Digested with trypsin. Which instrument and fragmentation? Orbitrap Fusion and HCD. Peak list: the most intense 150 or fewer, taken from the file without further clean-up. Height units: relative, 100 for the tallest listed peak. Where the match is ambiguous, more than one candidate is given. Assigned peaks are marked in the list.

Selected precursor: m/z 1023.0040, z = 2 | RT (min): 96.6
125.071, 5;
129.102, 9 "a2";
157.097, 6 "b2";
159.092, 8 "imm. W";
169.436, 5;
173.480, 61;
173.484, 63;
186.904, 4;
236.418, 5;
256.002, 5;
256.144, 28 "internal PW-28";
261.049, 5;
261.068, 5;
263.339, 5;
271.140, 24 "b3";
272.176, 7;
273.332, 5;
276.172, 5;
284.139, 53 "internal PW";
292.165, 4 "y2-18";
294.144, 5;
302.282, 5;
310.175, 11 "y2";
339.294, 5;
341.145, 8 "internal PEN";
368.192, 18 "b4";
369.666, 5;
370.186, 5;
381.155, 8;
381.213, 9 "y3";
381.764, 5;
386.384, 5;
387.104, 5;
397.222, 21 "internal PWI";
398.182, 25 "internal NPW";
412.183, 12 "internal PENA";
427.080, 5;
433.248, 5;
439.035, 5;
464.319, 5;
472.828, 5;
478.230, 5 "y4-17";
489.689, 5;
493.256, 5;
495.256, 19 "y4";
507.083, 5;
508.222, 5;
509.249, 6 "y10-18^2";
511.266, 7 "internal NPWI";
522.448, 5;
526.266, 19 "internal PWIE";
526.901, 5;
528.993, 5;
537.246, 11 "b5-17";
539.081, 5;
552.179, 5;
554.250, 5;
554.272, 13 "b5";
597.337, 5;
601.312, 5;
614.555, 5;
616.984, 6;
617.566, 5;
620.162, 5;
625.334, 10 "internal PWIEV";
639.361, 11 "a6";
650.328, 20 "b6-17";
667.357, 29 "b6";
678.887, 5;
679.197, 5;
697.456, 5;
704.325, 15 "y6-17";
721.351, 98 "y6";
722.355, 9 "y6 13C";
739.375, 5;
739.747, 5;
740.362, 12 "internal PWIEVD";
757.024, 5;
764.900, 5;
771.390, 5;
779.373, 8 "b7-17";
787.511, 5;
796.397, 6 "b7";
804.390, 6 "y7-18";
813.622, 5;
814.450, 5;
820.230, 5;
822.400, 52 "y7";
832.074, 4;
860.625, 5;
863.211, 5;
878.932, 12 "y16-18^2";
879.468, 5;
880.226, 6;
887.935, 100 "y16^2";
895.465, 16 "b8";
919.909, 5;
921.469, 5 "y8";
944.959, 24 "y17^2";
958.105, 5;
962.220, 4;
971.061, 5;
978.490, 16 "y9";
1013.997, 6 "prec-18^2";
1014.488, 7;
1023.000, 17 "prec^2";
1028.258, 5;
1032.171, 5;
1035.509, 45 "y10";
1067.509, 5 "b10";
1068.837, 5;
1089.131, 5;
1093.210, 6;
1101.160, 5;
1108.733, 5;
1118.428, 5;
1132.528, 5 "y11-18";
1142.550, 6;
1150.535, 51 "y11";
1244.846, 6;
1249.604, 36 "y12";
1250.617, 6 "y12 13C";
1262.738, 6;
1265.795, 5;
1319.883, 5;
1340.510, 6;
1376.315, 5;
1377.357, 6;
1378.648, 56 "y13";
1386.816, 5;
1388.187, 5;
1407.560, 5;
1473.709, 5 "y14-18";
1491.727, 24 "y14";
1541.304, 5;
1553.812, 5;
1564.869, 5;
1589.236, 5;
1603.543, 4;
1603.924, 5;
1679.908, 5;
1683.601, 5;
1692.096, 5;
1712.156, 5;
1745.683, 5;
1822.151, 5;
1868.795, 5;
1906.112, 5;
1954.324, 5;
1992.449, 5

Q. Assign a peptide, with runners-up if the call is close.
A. GVNPWIEVDGGVTPENAYK
Certainty: very strong, 99%

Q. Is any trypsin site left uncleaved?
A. Zero missed sites.

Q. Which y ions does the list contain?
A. y2, y3, y4, y6, y7, y8, y9, y10, y11, y12, y13, y14, y16 and y17.

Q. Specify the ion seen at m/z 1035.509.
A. The peak at m/z 1035.509 comes from y10, that is, the last 10 residues (GGVTPENAYK), charge 1+.

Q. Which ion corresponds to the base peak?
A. The m/z 887.935 peak is y16^2, meaning the last 16 residues (PWIEVDGGVTPENAYK), charge 2+.